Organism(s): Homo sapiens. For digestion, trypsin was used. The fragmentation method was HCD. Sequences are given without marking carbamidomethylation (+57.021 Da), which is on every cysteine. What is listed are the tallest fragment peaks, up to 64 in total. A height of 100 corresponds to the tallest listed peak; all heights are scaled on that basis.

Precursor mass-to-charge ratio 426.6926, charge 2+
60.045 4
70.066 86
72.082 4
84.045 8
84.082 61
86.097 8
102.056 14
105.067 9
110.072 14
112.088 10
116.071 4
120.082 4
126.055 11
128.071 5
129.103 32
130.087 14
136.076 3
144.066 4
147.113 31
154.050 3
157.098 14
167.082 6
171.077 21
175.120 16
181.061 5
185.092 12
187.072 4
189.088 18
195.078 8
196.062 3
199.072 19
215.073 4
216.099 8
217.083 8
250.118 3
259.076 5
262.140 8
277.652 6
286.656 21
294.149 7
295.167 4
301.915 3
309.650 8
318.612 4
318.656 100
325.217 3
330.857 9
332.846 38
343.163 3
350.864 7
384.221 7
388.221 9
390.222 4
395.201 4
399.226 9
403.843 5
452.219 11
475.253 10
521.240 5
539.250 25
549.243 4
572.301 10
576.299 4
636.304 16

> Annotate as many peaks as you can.
60.045 imm S, 70.066 imm P, 84.045 imm E-H2O, 84.082 imm K-NH3, 102.056 a(1), 129.103 y(1)-H2O, 130.087 y(1)-NH3, 147.113 y(1), 157.098 internal-SP-CO, 167.082 internal-SP-H2O, 185.092 internal-SP, 189.088 a(2), 199.072 b(2)-H2O, 217.083 b(2), 286.656 y(6)-CH4SO²⁺, 294.149 y(2), 309.650 y(6)-H2O²⁺, 318.656 y(6)²⁺, 343.163 internal-PSGT, 388.221 y(4)-CH4SO, 395.201 y(3), 452.219 y(4), 475.253 y(5)-CH4SO, 521.240 y(5)-H2O, 539.250 y(5), 572.301 y(6)-CH4SO, 636.304 y(6)

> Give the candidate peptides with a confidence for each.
{"ESPSGTM(ox)K": "confident"}

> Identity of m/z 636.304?
The peak at m/z 636.304 comes from y(6), that is, the last 6 residues (PSGTMK), charge 1+.